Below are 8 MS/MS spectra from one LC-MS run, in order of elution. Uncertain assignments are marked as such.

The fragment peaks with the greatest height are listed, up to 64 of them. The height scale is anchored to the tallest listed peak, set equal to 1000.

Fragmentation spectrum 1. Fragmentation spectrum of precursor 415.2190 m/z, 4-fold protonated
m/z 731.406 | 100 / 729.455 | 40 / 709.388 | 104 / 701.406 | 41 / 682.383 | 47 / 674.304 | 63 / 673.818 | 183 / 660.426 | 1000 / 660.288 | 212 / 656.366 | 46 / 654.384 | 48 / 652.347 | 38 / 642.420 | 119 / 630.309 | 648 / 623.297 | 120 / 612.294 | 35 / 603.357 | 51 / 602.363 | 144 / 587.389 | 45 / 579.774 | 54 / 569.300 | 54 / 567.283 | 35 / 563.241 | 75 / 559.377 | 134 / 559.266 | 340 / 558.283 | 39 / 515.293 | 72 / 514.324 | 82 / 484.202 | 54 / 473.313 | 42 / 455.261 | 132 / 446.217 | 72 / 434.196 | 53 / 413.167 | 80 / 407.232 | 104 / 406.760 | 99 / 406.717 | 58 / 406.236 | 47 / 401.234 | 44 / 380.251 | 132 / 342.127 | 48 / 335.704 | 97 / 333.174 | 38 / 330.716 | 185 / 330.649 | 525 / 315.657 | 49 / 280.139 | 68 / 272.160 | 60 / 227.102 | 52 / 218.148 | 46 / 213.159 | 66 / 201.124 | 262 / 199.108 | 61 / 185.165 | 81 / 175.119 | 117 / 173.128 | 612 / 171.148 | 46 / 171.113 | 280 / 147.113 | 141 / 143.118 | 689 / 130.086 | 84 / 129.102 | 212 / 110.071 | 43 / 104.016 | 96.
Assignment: IVVTSC[Propionamide]M[Oxidation]GKHPDRK, probability 35% / something else, probability 65%
Observed mass: 1656.847 Da
Assignments: 147.113 = y1, 515.293 = y4, 652.347 = y5, 579.774 = y9^2+, 623.297 = y10^2+, 673.818 = y11^2+, 213.159 = b2, 129.102 = y1-H2O, 130.086 = y1-NH3, 612.294 = b11-NH3^2+, 185.165 = a2, 110.071 = imm(H)

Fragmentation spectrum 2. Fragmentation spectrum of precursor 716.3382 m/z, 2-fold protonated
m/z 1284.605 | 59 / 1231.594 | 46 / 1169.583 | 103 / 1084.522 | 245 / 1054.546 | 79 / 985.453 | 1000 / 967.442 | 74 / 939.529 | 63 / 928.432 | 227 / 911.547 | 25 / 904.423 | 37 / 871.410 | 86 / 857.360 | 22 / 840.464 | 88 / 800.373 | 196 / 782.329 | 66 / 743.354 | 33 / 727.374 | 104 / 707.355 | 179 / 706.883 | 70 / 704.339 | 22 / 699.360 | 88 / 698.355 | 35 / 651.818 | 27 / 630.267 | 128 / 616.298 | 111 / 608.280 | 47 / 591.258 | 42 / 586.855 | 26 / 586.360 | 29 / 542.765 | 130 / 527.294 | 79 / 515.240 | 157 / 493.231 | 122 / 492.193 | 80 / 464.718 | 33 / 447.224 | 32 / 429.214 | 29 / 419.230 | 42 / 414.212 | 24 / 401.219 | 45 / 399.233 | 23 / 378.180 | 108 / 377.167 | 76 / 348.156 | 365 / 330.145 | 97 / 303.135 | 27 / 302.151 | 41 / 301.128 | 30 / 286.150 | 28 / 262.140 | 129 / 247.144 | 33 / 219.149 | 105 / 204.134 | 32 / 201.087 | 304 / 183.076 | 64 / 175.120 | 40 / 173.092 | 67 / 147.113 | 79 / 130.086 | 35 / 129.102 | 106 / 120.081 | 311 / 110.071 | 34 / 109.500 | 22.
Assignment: EAFVGGAGIDHC[Propionamide]GK, probability 90%
Molecular formula: C61H94N18O20S; Source protein: 3-isopropylmalate dehydrogenase (leuB, B2UQ84); Observed mass: 1430.662 Da
Assignments: 147.113 = y1, 204.134 = y2, 378.180 = y3, 515.240 = y4, 630.267 = y5, 743.354 = y6, 800.373 = y7, 871.410 = y8, 928.432 = y9, 464.718 = y9^2+, 985.453 = y10, 493.231 = y10^2+, 1084.522 = y11, 542.765 = y11^2+, 1231.594 = y12, 616.298 = y12^2+, 651.818 = y13^2+, 201.087 = b2, 348.156 = b3, 447.224 = b4, 129.102 = y1-H2O, 130.086 = y1-NH3, 967.442 = y10-H2O, 183.076 = b2-H2O, 330.145 = b3-H2O, 429.214 = b4-H2O, 173.092 = a2, 419.230 = a4, 219.149 = int FV-CO, 247.144 = int FV, 110.071 = imm(H), 120.081 = imm(F)

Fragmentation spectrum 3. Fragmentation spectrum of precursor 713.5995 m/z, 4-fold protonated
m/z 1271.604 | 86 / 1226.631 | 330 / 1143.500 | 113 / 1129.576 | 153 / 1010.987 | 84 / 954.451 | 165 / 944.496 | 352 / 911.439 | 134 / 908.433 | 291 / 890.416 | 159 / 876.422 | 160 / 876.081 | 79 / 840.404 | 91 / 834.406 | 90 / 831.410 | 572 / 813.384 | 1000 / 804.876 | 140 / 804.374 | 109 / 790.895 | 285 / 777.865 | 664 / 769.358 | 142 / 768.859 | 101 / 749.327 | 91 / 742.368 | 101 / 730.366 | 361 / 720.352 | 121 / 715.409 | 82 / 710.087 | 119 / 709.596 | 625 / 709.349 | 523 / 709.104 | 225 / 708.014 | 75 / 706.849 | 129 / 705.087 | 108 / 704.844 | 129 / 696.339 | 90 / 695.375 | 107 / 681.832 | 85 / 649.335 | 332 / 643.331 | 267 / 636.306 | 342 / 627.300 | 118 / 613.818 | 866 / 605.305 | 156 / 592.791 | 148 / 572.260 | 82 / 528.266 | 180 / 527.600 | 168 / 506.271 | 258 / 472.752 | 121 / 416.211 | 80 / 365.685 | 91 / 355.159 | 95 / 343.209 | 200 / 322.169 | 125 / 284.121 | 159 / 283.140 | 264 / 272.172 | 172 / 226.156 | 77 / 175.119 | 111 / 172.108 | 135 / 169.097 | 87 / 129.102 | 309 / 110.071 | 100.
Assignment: KPSC[Propionamide]RPVSEESPADAPGQLTSHYAPR, probability 65% / something else, probability 35%
Observed mass: 2850.369 Da
Assignments: 175.119 = y1, 272.172 = y2, 343.209 = y3, 172.108 = y3^2+, 506.271 = y4, 730.366 = y6, 365.685 = y6^2+, 831.410 = y7, 416.211 = y7^2+, 944.496 = y8, 472.752 = y8^2+, 1129.576 = y10, 1226.631 = y11, 613.818 = y11^2+, 649.335 = y12^2+, 706.849 = y13^2+, 742.368 = y14^2+, 790.895 = y15^2+, 527.600 = y15^3+, 834.406 = y16^2+, 876.081 = y24^3+, 908.433 = y25^3+, 226.156 = b2, 643.331 = b5, 322.169 = b5^2+, 528.266 = b9^2+, 592.791 = b10^2+, 1271.604 = b11, 636.306 = b11^2+, 720.352 = b13^2+, 777.865 = b14^2+, 813.384 = b15^2+, 890.416 = b17^2+, 954.451 = b18^2+, 1010.987 = b19^2+, 708.014 = b20^3+, 605.305 = y11-NH3^2+, 627.300 = b11-H2O^2+, 768.859 = b14-H2O^2+, 769.358 = b14-NH3^2+, 804.374 = b15-H2O^2+, 804.876 = b15-NH3^2+, 709.104 = precursor-H2O^4+, 709.349 = precursor-NH3^4+, 169.097 = int PA, 283.140 = int PGQ, 355.159 = int PADA, 110.071 = imm(H), 709.596 = precursor-NH3^4+ iso1, 876.422 = y24^3+ iso1

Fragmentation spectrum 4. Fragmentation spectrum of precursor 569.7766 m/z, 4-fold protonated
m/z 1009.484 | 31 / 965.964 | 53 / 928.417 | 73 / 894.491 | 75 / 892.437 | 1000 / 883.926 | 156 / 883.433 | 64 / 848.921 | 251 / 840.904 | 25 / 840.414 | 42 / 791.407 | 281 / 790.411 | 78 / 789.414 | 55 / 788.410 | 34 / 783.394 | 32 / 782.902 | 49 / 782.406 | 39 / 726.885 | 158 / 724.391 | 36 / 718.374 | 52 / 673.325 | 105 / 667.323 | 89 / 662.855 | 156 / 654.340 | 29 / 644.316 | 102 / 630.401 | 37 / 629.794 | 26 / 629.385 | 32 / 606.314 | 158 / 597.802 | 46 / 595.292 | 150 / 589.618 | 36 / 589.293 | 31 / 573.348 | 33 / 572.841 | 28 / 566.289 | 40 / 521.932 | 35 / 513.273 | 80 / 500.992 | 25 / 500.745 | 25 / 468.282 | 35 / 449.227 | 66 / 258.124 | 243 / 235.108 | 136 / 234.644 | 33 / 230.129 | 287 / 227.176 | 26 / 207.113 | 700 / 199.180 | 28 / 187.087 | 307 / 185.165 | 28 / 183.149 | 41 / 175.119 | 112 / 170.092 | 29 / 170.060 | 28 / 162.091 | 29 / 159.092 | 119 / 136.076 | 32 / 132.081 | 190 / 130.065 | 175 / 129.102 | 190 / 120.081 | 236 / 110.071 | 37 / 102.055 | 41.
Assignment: AWSFSDEQLWKHYEHRR at M+1, probability 99%
Molecular formula: C104H143N31O28; Source protein: Peptidoglycan glycosyltransferase (Amuc_0514, B2UNY2); Observed mass: 2275.077 Da (M+1 peak)
Assignments: 175.119 = y1, 468.282 = y3, 234.644 = y3^2+, 449.227 = y6^2+, 513.273 = y7^2+, 606.314 = y8^2+, 662.855 = y9^2+, 726.885 = y10^2+, 791.407 = y11^2+, 848.921 = y12^2+, 892.437 = y13^2+, 595.292 = y13^3+, 965.964 = y14^2+, 644.316 = y14^3+, 1009.484 = y15^2+, 673.325 = y15^3+, 258.124 = b2, 597.802 = y8-NH3^2+, 654.340 = y9-NH3^2+, 718.374 = y10-NH3^2+, 782.406 = y11-H2O^2+, 840.414 = y12-NH3^2+, 883.433 = y13-H2O^2+, 883.926 = y13-NH3^2+, 230.129 = a2, 207.113 = int SF-CO, 235.108 = int SF, 102.055 = imm(E), 110.071 = imm(H), 120.081 = imm(F), 136.076 = imm(Y), 159.092 = imm(W), 782.902 = y11-H2O^2+ iso1

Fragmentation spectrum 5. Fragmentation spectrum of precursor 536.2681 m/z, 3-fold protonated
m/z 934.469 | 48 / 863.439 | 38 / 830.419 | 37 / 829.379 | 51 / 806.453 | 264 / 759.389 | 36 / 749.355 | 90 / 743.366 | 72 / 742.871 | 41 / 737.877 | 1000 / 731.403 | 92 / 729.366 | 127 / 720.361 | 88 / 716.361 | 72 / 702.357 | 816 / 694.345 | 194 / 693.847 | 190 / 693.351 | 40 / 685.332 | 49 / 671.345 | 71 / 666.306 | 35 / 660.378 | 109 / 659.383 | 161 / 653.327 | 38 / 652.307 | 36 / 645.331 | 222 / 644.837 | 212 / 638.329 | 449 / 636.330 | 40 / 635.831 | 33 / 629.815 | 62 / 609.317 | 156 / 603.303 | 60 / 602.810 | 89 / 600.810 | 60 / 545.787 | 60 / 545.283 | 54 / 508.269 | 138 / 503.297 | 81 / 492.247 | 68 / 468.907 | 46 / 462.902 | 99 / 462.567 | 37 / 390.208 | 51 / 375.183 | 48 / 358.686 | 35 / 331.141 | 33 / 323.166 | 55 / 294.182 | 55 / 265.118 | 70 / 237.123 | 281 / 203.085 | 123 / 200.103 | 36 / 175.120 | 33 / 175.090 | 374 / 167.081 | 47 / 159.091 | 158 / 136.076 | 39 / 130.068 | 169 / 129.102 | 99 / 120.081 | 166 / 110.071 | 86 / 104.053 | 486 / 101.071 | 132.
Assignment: MAQANRAFAHFRW at M+1, probability 99%
Molecular formula: C73H104N24O16S; Source protein: Small ribosomal subunit protein uS7 (rpsG, B2UMU3); Observed mass: 1605.782 Da (M+1 peak)
Assignments: 508.269 = y3, 645.331 = y4, 323.166 = y4^2+, 716.361 = y5, 358.686 = y5^2+, 863.439 = y6, 934.469 = y7, 545.787 = y8^2+, 602.810 = y9^2+, 638.329 = y10^2+, 702.357 = y11^2+, 737.877 = y12^2+, 203.085 = b2, 331.141 = b3, 743.366 = b7, 629.815 = y10-NH3^2+, 693.847 = y11-NH3^2+, 729.366 = y12-NH3^2+, 175.090 = a2, 200.103 = int AQ, 101.071 = imm(Q), 104.053 = imm(M), 110.071 = imm(H), 120.081 = imm(F), 159.091 = imm(W), 694.345 = y11-NH3^2+ iso1

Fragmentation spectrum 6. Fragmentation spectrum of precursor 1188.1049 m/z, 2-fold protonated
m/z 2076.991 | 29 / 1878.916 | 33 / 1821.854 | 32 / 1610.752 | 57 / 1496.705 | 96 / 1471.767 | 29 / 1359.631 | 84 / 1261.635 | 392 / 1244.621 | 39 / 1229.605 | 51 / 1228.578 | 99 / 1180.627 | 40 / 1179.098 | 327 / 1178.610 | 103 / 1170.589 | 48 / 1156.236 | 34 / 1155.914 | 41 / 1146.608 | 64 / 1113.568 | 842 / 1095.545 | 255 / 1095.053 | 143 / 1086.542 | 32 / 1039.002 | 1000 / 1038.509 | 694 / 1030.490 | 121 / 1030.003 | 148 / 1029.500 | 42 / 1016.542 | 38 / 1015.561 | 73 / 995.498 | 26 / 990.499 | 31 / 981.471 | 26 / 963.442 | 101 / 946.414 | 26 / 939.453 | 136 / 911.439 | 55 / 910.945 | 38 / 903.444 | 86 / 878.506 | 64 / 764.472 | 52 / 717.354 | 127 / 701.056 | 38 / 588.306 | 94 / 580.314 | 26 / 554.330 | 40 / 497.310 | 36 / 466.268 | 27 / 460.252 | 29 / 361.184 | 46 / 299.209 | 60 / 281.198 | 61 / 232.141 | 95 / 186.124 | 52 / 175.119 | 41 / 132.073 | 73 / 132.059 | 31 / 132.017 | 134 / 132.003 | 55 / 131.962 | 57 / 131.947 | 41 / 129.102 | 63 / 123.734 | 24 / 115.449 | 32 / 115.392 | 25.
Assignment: GKLPTGPINHMDPLWEQVEGR at M+1, probability 99%
Molecular formula: C105H164N30O31S; Source protein: Peptidoglycan glycosyltransferase (Amuc_0514, B2UNY2); Observed mass: 2374.195 Da (M+1 peak)
Assignments: 175.119 = y1, 232.141 = y2, 361.184 = y3, 460.252 = y4, 588.306 = y5, 717.354 = y6, 903.444 = y7, 1113.568 = y9, 1228.578 = y10, 1359.631 = y11, 1496.705 = y12, 1610.752 = y13, 910.945 = y15^2+, 939.453 = y16^2+, 1038.509 = y18^2+, 1095.053 = y19^2+, 186.124 = b2, 299.209 = b3, 497.310 = b5, 554.330 = b6, 764.472 = b8, 878.506 = b9, 1015.561 = b10, 1146.608 = b11, 1261.635 = b12, 1471.767 = b14, 1095.545 = y9-H2O, 981.471 = y17-NH3^2+, 1029.500 = y18-H2O^2+, 1030.003 = y18-NH3^2+, 1086.542 = y19-NH3^2+, 281.198 = b3-H2O, 1244.621 = b12-NH3, 1178.610 = precursor-H2O^2+, 1179.098 = precursor-NH3^2+, 466.268 = int PTGPI, 580.314 = int PTGPIN, 911.439 = y15^2+ iso1, 1039.002 = y18^2+ iso1

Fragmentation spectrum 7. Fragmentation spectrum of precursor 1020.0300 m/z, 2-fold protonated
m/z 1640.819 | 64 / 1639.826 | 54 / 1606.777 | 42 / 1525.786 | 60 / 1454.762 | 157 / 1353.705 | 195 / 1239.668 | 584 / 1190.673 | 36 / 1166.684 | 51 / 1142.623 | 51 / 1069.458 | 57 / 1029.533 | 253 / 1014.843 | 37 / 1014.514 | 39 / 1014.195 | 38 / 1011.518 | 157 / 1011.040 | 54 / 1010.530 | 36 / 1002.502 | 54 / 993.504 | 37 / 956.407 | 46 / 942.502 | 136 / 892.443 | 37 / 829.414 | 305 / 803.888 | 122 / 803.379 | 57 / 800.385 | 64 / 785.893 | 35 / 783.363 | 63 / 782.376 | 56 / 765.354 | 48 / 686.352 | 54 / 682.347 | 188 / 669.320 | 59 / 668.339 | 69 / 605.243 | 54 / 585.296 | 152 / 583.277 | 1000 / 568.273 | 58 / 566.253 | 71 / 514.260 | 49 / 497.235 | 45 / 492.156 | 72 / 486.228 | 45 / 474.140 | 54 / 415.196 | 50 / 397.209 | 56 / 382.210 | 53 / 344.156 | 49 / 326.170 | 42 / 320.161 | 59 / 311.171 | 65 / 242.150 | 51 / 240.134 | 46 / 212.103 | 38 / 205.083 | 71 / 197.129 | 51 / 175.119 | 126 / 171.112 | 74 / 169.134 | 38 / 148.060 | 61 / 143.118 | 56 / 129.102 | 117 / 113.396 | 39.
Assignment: AVASANATNPISIFVPC[Propionamide]HR, probability 70% / something else, probability 30%
Observed mass: 2038.045 Da
Assignments: 175.119 = y1, 486.228 = y3, 583.277 = y4, 682.347 = y5, 829.414 = y6, 942.502 = y7, 1029.533 = y8, 1142.623 = y9, 1239.668 = y10, 1353.705 = y11, 1454.762 = y12, 1525.786 = y13, 1639.826 = y14, 171.112 = b2, 242.150 = b3, 514.260 = b6, 585.296 = b7, 686.352 = b8, 800.385 = b9, 1010.530 = b11, 566.253 = y4-NH3, 311.171 = b4-H2O, 382.210 = b5-H2O, 497.235 = b6-NH3, 568.273 = b7-NH3, 668.339 = b8-H2O, 669.320 = b8-NH3, 782.376 = b9-H2O, 783.363 = b9-NH3, 993.504 = b11-NH3, 143.118 = a2, 1011.040 = precursor-H2O^2+, 1011.518 = precursor-NH3^2+, 169.134 = int VP-CO, 197.129 = int VP, 212.103 = int NP, 344.156 = int ASAN, 1640.819 = y14 iso1

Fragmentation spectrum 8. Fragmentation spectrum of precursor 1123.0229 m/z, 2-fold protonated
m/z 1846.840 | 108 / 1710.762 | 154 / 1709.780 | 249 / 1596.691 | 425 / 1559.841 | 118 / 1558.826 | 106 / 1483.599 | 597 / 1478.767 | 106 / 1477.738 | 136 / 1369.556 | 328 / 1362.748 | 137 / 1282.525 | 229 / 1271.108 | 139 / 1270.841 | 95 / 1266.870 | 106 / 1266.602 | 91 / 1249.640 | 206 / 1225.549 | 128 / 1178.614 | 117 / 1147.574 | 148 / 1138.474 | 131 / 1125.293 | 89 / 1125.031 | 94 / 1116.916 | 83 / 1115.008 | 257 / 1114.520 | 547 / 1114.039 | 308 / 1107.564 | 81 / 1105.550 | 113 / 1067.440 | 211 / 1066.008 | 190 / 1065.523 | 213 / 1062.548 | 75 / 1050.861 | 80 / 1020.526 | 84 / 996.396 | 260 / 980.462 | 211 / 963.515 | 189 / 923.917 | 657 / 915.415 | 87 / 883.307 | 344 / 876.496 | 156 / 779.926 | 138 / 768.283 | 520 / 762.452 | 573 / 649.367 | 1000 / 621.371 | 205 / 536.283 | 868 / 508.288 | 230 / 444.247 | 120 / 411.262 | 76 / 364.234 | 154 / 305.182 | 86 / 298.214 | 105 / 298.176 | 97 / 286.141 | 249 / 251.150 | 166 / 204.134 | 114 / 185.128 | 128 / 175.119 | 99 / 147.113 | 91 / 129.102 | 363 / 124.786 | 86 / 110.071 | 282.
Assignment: DGIIHLINSGSAALDGCM[Oxidation]ACT[Dehydrated]GK, probability 35% / something else, probability 65%
Observed mass: 2244.031 Da
Assignments: 147.113 = y1, 204.134 = y2, 768.283 = y8, 883.307 = y9, 996.396 = y10, 1067.440 = y11, 1138.474 = y12, 1282.525 = y14, 1369.556 = y15, 1483.599 = y16, 1596.691 = y17, 1709.780 = y18, 1846.840 = y19, 923.917 = y19^2+, 980.462 = y20^2+, 1065.523 = y22^2+, 286.141 = b3, 536.283 = b5, 649.367 = b6, 762.452 = b7, 876.496 = b8, 963.515 = b9, 1107.564 = b11, 1178.614 = b12, 1249.640 = b13, 1362.748 = b14, 129.102 = y1-H2O, 915.415 = y19-NH3^2+, 508.288 = a5, 621.371 = a6, 1114.039 = precursor-H2O^2+, 1114.520 = precursor-NH3^2+, 185.128 = int AL, 251.150 = int IH, 364.234 = int IIH, 110.071 = imm(H)

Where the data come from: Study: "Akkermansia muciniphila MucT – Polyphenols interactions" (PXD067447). Taxonomy: Akkermansia muciniphila ATCC BAA-835. Experimental condition: strain: MucT (ATCC BAA-835); material: cells; medium: basal medium; treatment: vehicle control; time: 12 h. The sample was digested using trypsin. Data were collected with HCD fragmentation on Orbitrap Exploris 480.